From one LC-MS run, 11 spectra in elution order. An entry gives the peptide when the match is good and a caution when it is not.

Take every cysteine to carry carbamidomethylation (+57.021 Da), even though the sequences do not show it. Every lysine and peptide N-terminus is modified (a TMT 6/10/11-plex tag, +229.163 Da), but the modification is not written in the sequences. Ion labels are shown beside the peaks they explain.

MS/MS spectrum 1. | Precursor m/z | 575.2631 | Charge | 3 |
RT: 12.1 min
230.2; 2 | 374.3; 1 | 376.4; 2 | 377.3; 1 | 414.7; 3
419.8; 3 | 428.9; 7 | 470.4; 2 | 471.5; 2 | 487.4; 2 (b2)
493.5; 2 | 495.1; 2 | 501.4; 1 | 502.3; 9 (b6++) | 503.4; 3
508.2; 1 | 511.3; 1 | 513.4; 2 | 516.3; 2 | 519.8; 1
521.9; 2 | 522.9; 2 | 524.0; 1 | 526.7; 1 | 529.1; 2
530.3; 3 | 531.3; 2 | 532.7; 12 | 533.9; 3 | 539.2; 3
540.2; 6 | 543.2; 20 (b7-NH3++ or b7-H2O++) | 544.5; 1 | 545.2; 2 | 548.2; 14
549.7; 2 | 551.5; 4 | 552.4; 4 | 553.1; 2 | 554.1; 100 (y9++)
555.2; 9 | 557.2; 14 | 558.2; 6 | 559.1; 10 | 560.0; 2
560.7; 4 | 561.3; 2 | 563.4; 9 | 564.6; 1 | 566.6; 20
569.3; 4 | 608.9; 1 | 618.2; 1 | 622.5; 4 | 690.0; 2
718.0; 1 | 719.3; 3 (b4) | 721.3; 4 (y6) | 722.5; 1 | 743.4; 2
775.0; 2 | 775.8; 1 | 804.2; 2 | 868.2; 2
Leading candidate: QEMTHM[Oxidation]VNAM[Oxidation]DR
P(correct): 0.98
Not ruled out: none found
Molecular formula: C65[13C]4H115N20[15N]O24S3 | Matched intensity: 40% | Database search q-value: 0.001 | Taxon: Homo sapiens | Residues the ladder does not order: Q1-E2, H5-M6, V7-R12

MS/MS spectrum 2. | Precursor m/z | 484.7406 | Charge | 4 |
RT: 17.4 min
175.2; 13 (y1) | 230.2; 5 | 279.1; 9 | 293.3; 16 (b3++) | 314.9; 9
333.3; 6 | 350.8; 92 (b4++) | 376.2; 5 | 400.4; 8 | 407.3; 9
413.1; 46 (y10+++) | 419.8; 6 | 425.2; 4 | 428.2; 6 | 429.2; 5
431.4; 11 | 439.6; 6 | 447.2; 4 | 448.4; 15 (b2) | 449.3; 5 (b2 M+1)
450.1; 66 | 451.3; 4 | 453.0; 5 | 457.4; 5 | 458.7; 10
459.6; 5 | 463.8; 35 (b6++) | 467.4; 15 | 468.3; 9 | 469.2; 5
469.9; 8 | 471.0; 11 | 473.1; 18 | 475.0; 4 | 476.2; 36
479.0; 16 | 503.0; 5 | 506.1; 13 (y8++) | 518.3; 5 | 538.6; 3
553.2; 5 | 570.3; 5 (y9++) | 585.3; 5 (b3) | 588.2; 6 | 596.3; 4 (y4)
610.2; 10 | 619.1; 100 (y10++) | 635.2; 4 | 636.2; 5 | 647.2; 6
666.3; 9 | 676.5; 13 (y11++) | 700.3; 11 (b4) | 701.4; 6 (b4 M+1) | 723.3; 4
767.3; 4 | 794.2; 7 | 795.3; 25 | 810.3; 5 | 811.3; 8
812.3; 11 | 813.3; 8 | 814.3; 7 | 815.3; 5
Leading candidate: AFHDPESAQQHFHR
P(correct): 0.99
Not ruled out: none found
Molecular formula: C83[13C]4H123N26[15N]O24 | Matched intensity: 46% | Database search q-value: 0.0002 | Taxon: Homo sapiens | Residues the ladder does not order: A1-F2, S7-Q10, H11-H13

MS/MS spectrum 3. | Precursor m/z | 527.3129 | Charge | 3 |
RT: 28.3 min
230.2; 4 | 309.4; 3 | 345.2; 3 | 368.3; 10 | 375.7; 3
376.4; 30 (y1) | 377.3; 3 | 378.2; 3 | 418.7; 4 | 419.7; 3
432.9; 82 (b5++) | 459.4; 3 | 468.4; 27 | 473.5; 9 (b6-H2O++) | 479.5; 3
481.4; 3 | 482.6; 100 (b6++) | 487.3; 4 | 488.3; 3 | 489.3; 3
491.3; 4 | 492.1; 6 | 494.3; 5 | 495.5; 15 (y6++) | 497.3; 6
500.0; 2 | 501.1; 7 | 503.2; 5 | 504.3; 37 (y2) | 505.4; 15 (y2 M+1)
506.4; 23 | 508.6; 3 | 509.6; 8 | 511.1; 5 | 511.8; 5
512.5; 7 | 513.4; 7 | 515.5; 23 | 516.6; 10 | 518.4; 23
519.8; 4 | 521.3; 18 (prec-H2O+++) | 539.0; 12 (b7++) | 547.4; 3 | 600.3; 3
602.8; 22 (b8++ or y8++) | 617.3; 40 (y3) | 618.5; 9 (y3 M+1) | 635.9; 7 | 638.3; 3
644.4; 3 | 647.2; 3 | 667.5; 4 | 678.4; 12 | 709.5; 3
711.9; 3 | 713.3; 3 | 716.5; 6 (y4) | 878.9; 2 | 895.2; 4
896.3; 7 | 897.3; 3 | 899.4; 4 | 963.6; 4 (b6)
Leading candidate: FVDLCVLQK
P(correct): 0.99
Not ruled out: none found
Molecular formula: C67[13C]8H124N14[15N]2O18S | Matched intensity: 57% | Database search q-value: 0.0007 | Taxon: Homo sapiens | Residues the ladder does not order: F1-D3, L4-C5

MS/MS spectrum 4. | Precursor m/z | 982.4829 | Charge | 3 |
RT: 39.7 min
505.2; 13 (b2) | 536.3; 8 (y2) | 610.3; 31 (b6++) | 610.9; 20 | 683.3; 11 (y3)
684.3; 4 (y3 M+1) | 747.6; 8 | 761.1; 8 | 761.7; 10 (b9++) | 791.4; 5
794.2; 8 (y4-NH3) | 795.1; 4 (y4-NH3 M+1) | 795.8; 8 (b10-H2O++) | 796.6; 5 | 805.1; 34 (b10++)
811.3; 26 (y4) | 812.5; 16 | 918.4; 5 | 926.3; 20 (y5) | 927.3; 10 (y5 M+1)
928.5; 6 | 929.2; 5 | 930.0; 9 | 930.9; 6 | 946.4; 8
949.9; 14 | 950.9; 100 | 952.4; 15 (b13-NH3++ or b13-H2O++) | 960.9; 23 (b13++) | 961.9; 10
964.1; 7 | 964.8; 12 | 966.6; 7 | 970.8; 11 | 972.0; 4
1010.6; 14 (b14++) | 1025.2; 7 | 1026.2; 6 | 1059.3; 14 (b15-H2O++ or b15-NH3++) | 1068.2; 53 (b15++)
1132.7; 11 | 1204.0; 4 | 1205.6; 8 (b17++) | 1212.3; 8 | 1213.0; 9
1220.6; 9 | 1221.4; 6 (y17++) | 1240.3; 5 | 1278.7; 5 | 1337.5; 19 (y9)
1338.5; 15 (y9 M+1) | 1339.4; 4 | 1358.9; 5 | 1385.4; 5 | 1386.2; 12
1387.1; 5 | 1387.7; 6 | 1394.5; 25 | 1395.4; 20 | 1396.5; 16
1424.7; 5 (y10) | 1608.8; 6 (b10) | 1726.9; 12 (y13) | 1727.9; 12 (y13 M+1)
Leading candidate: CDQNKDSSQSPSQVDQFCK
P(correct): 0.99
Not ruled out: none found
Molecular formula: C113[13C]12H200N31[15N]3O43S2 | Matched intensity: 48% | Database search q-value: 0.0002 | Taxon: Homo sapiens | Residues the ladder does not order: C1-D2, Q3-D6, S7-Q9, P11-Q13, C18-K19

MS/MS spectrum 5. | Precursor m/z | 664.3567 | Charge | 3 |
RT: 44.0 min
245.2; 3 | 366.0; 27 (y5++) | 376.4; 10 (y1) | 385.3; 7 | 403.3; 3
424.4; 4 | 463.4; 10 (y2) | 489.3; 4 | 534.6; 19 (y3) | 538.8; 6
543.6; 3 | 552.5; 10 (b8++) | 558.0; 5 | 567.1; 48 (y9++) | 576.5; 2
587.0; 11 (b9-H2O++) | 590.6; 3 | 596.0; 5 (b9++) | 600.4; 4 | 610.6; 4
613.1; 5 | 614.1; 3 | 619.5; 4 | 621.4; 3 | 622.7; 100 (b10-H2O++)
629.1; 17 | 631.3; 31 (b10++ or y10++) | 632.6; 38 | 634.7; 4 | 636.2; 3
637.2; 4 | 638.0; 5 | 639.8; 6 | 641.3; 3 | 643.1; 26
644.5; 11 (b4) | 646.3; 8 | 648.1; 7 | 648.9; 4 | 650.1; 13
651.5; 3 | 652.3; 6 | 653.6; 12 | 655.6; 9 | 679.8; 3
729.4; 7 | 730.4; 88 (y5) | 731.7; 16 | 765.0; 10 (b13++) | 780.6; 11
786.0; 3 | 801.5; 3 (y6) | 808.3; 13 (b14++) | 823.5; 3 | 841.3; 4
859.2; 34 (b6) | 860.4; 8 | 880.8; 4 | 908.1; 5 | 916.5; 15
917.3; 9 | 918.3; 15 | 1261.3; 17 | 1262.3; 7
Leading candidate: DIADSQPM[Oxidation]SAPVASK
P(correct): 0.99
Not ruled out: none found
Molecular formula: C79[13C]8H145N19[15N]2O29S | Matched intensity: 55% | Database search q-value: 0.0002 | Taxon: Homo sapiens | Residues the ladder does not order: D1-D4, S5-Q6, P7-M8, P11-V12

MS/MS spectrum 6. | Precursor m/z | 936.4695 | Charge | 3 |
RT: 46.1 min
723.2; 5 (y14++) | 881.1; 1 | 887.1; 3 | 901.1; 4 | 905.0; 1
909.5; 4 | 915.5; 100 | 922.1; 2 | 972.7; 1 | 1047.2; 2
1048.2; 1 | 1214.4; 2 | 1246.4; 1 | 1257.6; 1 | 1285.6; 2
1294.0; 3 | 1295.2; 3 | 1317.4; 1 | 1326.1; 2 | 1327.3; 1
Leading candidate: SSGGM[Oxidation]QATPATEGLARPQAPSSSAFR
P(correct): 0.60
Not ruled out: none found

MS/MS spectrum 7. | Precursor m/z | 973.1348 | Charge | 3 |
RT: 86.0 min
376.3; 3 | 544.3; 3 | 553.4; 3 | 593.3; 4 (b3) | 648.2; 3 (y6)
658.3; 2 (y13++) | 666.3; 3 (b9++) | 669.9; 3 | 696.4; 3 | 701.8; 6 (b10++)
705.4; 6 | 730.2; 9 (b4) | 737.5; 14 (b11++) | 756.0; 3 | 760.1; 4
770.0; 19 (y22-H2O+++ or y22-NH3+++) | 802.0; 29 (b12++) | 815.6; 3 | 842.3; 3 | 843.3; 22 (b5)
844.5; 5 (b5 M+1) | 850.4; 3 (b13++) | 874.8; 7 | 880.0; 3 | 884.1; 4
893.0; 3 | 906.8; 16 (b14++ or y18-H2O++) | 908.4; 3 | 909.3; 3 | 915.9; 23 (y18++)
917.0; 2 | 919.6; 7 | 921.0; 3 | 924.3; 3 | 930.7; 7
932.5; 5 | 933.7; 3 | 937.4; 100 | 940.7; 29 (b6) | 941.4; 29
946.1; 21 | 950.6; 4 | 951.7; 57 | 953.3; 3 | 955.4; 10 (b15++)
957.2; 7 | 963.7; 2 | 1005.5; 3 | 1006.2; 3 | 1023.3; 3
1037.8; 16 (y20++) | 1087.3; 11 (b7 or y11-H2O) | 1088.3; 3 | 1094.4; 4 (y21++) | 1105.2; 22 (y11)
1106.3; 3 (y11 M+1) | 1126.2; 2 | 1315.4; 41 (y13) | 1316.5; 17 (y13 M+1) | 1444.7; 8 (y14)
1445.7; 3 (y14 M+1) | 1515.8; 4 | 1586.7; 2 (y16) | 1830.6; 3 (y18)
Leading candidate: EAYHLPM[Oxidation]PM[Oxidation]AAEPLPSSSVSGEEAR
P(correct): 0.99
Not ruled out: none found
Molecular formula: C122[13C]4H198N31[15N]O43S2 | Matched intensity: 50% | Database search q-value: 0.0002 | Taxon: Homo sapiens | Residues the ladder does not order: E1-Y3, P8-M9, S16-V19, S20-R25

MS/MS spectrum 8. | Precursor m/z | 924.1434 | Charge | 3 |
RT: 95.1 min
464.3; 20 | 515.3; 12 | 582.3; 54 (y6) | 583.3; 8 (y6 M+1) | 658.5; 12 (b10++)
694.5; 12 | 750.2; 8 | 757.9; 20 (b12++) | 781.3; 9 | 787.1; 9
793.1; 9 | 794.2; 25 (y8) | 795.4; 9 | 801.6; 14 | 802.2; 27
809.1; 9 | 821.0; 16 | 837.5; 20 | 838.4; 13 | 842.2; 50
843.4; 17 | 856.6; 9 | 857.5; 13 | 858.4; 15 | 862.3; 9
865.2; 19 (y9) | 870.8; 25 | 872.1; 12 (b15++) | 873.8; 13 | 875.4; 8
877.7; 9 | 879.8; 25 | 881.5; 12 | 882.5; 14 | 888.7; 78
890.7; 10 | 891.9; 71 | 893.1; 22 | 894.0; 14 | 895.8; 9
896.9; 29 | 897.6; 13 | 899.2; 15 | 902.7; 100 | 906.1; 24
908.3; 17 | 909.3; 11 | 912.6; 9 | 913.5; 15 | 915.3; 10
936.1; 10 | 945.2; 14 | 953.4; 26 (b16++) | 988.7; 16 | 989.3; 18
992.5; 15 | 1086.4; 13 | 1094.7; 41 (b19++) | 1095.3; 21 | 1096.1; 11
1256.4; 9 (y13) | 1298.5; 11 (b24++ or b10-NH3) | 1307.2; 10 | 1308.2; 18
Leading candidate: VADREPSFLAAQGNGYAPDGPPGVR
P(correct): 0.90
Not ruled out: none found
Molecular formula: C119[13C]4H189N34[15N]O38 | Matched intensity: 19% | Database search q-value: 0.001 | Taxon: Homo sapiens | Residues the ladder does not order: V1-A10, A11-Q12, G13-G15, P18-D19, G20-R25

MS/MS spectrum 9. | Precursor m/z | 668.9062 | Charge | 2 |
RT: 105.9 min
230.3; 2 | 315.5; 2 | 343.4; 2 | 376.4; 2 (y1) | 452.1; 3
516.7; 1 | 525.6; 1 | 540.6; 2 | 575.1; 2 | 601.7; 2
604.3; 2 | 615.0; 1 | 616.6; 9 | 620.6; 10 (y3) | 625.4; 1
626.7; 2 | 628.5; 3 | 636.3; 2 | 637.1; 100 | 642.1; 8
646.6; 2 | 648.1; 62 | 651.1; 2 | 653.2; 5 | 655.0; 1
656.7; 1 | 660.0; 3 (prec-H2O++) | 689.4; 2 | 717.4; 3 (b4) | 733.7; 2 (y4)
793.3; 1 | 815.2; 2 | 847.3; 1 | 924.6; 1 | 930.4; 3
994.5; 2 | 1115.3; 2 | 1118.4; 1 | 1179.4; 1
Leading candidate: IM[Oxidation]NLPFK
P(correct): 0.90
Not ruled out: none found
Molecular formula: C57[13C]8H107N11[15N]2O14S | Matched intensity: 8% | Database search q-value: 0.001 | Taxon: Homo sapiens | Residues the ladder does not order: I1-N3, P5-F6

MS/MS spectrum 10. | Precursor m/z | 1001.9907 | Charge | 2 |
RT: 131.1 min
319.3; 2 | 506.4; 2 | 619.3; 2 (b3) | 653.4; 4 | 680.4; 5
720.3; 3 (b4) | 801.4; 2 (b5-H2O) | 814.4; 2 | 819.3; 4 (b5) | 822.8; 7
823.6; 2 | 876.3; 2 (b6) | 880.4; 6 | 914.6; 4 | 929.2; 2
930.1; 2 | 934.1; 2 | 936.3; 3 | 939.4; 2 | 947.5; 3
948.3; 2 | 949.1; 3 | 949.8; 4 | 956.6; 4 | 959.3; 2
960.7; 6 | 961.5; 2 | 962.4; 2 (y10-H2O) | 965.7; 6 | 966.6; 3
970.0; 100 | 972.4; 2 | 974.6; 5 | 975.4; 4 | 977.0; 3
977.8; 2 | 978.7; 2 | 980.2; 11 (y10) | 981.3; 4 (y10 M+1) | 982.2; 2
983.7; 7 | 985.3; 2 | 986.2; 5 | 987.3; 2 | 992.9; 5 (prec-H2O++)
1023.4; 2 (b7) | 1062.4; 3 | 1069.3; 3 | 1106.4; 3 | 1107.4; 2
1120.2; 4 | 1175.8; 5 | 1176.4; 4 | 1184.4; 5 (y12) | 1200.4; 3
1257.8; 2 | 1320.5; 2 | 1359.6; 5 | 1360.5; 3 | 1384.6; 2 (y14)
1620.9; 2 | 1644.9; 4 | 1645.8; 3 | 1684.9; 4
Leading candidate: FEITVGM[Oxidation]PFSSGADGSR
P(correct): 0.90
Not ruled out: none found
Molecular formula: C84[13C]4H136N21[15N]O29S | Matched intensity: 14% | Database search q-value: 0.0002 | Taxon: Homo sapiens | Residues the ladder does not order: F1-I3, P8-R17

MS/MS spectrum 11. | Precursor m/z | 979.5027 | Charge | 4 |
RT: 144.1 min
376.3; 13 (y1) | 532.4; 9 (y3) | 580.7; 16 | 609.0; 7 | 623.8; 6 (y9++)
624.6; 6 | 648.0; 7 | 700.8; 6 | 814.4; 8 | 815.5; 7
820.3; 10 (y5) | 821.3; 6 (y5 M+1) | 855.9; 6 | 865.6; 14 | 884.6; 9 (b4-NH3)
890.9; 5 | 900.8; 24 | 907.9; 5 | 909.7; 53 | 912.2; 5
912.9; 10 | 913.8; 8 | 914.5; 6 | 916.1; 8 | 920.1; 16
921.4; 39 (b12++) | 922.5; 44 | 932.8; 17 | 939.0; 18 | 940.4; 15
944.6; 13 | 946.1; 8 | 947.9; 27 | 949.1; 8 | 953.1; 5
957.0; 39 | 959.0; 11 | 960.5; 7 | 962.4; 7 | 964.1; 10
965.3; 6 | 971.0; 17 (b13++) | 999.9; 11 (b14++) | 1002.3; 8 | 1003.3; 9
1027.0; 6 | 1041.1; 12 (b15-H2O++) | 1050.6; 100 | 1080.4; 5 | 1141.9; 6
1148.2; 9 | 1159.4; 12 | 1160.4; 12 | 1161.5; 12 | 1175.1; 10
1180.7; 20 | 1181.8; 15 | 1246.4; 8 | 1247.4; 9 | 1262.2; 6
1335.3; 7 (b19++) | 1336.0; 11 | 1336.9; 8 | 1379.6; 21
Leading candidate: KLNSEYSM[Oxidation]AETLVGTPYYM[Oxidation]SPELCQGVK
P(correct): 0.90
Not ruled out: none found
Molecular formula: C164[13C]12H279N36[15N]3O54S3 | Matched intensity: 16% | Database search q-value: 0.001 | Taxon: Homo sapiens | Residues the ladder does not order: K1-L12, T15-M19, S20-L23, C24-Q25, G26-V27

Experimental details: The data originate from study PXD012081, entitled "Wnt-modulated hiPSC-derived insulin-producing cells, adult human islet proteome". This sample is of Homo sapiens origin. Conditions of this sample: run type: fraction series; material: hiPSC-derived pancreatic endocrine cells and adult pancreatic islets (mixed in TMT pool); extract: basic pH reversed-phase peptide fraction. Digestion was done with trypsin. The spectra come from Orbitrap Fusion, and fragmentation was by CID. Fragment masses are of low resolution, good to about 0.5 m/z.